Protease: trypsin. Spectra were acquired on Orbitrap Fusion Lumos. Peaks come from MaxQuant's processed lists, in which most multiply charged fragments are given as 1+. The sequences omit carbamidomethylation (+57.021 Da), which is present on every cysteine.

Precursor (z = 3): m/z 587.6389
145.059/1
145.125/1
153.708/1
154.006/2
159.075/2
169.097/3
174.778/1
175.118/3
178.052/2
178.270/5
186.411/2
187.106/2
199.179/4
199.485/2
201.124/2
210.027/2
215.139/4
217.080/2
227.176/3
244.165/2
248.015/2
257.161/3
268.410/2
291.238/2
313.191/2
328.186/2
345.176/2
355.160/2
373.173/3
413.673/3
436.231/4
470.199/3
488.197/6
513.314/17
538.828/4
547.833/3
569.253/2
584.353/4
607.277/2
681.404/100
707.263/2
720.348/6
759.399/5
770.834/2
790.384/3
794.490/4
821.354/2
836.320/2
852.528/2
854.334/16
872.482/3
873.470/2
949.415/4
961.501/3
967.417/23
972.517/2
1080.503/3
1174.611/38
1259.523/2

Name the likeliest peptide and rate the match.
SCKDDTFLLPAPLQR 99%

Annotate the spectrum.
int(PA) at 169.10; y1+ at 175.12; int(LL-CO) at 199.18; int(DT) at 217.08; int(LL) at 227.18; y4++ at 257.16; y4+ at 513.31; y5+ at 584.35; y6+ at 681.40; b6+ at 707.26; y7+ at 794.49; b7-H2O+ at 836.32; b7+ at 854.33; b8-H2O+ at 949.42; b8+ at 967.42; b9+ at 1080.50

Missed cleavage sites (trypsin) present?
1 missed: after K3.

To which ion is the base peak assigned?
Peak m/z 681.404 -> y6+: the last 6 residues (PAPLQR), charge 1+.

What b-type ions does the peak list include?
b6, b7, b8 and b9.